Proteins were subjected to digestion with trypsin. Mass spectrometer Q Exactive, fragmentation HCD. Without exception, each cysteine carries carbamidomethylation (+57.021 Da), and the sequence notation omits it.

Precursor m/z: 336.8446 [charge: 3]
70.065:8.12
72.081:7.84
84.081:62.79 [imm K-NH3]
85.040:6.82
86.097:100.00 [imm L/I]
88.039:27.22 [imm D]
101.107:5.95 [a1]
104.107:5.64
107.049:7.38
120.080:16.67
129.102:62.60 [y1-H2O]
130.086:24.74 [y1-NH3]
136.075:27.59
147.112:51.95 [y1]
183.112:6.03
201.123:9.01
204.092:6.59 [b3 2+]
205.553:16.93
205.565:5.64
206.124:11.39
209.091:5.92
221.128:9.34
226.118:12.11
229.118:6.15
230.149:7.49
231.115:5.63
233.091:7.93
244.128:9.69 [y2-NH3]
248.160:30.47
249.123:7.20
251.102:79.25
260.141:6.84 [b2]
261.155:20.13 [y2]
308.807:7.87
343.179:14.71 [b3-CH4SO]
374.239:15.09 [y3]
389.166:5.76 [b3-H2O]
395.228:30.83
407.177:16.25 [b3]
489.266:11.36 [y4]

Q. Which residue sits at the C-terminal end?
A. Lysine (K).

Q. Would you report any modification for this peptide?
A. Yes, modified as follows: oxidation on M3.

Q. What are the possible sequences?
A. KMM(ox)LDLNK
Confidence: 95%

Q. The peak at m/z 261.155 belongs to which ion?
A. Identity of m/z 261.155: y2 - the last 2 residues (NK), charge 1+.

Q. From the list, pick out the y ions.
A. y1, y2, y3 and y4.

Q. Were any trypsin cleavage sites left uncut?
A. Yes, 1; the enzyme did not cut after K1.

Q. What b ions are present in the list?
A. b2 and b3.